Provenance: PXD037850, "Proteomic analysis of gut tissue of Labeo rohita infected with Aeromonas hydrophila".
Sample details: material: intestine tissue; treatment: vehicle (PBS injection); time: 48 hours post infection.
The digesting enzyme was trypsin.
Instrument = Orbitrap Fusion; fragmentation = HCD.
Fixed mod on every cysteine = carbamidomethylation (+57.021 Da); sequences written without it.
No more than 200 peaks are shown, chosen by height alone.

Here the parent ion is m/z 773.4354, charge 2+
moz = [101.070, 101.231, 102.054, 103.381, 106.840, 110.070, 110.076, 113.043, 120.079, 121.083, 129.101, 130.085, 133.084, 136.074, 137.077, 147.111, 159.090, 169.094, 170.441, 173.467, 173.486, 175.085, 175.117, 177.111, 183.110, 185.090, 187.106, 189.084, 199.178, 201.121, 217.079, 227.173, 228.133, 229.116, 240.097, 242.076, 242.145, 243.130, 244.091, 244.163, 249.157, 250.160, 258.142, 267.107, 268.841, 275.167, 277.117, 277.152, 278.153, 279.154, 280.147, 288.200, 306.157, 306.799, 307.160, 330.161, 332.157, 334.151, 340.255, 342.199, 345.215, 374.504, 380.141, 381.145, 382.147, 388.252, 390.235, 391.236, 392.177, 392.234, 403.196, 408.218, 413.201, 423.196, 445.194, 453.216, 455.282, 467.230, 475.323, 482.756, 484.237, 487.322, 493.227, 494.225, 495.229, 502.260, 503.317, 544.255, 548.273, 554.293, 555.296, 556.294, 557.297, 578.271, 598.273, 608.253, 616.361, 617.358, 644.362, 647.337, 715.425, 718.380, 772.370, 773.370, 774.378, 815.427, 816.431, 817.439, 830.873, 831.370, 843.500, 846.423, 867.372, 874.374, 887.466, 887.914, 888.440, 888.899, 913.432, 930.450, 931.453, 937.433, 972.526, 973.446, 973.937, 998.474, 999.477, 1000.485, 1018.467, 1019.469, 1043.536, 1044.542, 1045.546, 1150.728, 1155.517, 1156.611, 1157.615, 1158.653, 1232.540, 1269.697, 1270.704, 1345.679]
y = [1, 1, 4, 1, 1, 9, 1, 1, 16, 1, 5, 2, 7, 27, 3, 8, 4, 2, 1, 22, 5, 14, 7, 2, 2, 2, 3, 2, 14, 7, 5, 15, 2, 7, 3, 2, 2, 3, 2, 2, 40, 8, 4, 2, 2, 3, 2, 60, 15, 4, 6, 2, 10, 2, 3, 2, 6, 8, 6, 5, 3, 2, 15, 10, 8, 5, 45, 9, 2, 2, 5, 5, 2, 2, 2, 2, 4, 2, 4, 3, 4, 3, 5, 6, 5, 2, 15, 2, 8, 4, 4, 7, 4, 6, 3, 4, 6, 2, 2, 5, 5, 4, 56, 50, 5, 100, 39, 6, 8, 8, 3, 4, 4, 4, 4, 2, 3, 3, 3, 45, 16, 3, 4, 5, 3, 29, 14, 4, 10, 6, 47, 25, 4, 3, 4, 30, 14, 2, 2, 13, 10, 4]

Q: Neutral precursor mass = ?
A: With 1.00728 as the proton mass, (m/z − 1.00728) × 2 = 1544.856 Da.

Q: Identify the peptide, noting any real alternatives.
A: YIIILDPAVSTGQR
Probability correct: 99%

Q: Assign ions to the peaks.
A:
101.070: Imm-Q
136.074: Imm-Y
137.077: Imm-Y isotope
169.094: int(PA)
175.117: y1
187.106: int(VS)
189.084: int(ST)
199.178: int(II-CO)
201.121: int(LD-CO)
227.173: int(II)
229.116: int(LD)
249.157: a2
250.160: a2 isotope
258.142: int(AVS)
277.152: b2
278.153: b2 isotope
279.154: b2 2nd isotope
340.255: int(III)
342.199: int(ILD)
390.235: b3
391.236: b3 isotope
408.218: y8(2+)
455.282: int(IILD)
475.323: a4
503.317: b4
548.273: y5
647.337: y6
718.380: y7
815.427: y8
816.431: y8 isotope
817.439: y8 2nd isotope
913.432: y9-NH3
930.450: y9
931.453: y9 isotope
1043.536: y10
1044.542: y10 isotope
1045.546: y10 2nd isotope
1156.611: y11
1157.615: y11 isotope
1269.697: y12
1270.704: y12 isotope

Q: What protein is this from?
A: alpha-glucosidase (ROHU_027176, A0A498MAV4), residues 409 to 422.